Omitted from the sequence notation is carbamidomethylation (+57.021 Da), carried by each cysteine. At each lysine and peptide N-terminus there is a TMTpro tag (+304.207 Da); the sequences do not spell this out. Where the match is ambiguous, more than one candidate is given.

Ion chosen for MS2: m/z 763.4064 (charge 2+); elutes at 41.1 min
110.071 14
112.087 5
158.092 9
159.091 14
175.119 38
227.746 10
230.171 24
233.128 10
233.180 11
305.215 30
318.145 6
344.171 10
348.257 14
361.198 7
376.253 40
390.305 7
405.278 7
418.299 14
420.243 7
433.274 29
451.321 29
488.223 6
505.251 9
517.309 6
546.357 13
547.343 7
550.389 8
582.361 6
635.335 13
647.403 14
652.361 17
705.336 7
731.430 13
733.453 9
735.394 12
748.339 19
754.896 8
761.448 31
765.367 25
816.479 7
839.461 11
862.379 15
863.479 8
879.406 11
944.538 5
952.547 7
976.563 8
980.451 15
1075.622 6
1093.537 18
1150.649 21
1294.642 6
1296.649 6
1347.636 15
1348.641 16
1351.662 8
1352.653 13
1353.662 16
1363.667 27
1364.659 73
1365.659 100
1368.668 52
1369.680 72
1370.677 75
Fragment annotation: y1 175.12, b4 761.45, whole tag 305.22, b1 433.27, y6 765.37, y6-NH3 748.34, y9 1093.54, y8 980.45, y7-NH3 862.38, imm W 159.09, b3 647.40, b2 546.36, y7 879.41, y2-NH3 344.17, y1-NH3 158.09, y4 505.25, a4 733.45, precursor-NH3^2+ 754.90, a1 405.28, y2 361.20, internal PYG 318.15, y4-NH3 488.22, imm R-NH3 112.09
Possible identities: {"QLTNPYGSWR": "firm, 99%"}
Modifications: only the fixed ones; Theoretical neutral mass: 1524.8010 Da; Mass error: -1.8 ppm; From protein: Large ribosomal subunit protein mL45 (MRPL45, Q9BRJ2); Species: Homo sapiens

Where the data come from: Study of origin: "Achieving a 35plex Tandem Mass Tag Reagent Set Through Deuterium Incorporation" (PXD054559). The sample derives from Homo sapiens. Recorded for this sample: material: cells. The proteins had been digested by trypsin. Fragmentation technique: HCD.